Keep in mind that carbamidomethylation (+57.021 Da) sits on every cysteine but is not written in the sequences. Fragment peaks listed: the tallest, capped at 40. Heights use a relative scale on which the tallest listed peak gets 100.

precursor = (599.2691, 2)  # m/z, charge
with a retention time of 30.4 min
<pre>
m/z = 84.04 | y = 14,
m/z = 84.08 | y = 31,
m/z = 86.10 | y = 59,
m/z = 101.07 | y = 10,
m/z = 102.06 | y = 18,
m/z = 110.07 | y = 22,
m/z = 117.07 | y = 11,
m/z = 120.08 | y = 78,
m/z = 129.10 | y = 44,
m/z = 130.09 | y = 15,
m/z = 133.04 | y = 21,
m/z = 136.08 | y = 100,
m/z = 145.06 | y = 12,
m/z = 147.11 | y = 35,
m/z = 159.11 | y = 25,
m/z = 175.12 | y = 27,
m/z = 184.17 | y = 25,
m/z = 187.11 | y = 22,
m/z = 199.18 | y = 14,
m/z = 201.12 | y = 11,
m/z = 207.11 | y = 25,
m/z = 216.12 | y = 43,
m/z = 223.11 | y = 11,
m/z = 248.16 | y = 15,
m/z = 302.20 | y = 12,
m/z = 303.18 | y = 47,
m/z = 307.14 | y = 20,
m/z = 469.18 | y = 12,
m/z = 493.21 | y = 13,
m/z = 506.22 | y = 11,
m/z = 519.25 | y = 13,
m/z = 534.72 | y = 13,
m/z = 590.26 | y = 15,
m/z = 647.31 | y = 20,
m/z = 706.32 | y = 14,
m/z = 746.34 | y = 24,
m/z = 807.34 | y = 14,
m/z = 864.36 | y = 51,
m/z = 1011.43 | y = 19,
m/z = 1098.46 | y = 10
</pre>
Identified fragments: 175.12 = y1+ | 303.18 = y2+ | 519.25 = y4+ | 647.31 = y5+ | 807.34 = y6+ | 864.36 = y7+ | 1011.43 = y8+ | 506.22 = y8++ | 1098.46 = y9+ | 187.11 = b2+ | 159.11 = a2+ | 84.04 = Q-NH3 immonium | 101.07 = Q immonium | 120.08 = F immonium | 133.04 = C(cam) immonium
Call: VSFGCQTDQR (prob. 99%)
Modified residues: only the fixed ones
Chemical formula: C48H76N16O18S
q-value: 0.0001
Taxon: Giardia intestinalis
Measured neutral mass: 1196.524 Da
Order not shown by the fragments: T7-D8

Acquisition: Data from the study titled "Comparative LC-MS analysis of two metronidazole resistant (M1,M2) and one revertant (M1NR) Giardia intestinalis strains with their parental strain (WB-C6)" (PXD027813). Source species: Giardia lamblia ATCC 50803. Conditions of this sample: material: trophozoite cells; medium: TYI-S-33; strain: WB-C6; genotype: parental, metronidazole sensitive. The protease used was trypsin. Peptides were fragmented with HCD and the spectra were recorded on Q Exactive Plus.